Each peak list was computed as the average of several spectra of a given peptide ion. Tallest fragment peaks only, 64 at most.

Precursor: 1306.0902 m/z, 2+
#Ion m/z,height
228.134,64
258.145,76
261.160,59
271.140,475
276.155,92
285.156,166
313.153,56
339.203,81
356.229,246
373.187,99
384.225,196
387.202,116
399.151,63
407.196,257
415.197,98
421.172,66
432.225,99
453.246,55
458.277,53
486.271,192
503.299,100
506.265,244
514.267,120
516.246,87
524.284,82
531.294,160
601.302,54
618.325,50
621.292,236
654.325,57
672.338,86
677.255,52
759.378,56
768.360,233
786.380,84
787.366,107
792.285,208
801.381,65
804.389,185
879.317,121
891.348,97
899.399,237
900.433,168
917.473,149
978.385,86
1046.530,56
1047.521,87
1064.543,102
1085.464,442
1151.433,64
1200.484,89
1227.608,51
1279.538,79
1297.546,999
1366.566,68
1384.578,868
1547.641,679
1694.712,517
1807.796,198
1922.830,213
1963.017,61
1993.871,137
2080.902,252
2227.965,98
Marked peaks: NL internal at 228.134, y2-H2O at 258.145, LF internal at 261.160, b3 at 271.140, y2 at 276.155, GNL internal at 285.156, a4 at 356.229, b4 at 384.225, PDGE internal at 399.151, y3 at 407.196, FSAD internal at 421.172, GNLF internal at 432.225, a5 at 503.299, y4 at 506.265, b5-NH3 at 514.267, b5 at 531.294, b6-NH3 at 601.302, b6 at 618.325, y5 at 621.292, b7-NH3 at 672.338, PDGEMF internal at 677.255, y6 at 768.360, b8-H2O at 786.380, b8-NH3 at 787.366, b8 at 804.389, y7 at 899.399, b9 at 917.473, b10-H2O at 1046.530, b10-NH3 at 1047.521, b10 at 1064.543, y9 at 1085.464, y10 at 1200.484, b11 at 1227.608, y11-H2O at 1279.538, y11 at 1297.546, y12-H2O at 1366.566, y12 at 1384.578, y13 at 1547.641, y14 at 1694.712, y15 at 1807.796, y16 at 1922.830, y17 at 1993.871, y18 at 2080.902, y19 at 2227.965
First choice: VGNLFSADLFYSPDGEMFDVMEK
Confidence: very strong
Calculated mass: 2610.1658 Da; Bond coverage: 18 of 22; Protein's organism: Escherichia coli; Stretches of unproven order: V1-N3, G15-E16, E22-K23

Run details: The specimen is from Escherichia coli. The method of fragmentation was HCD.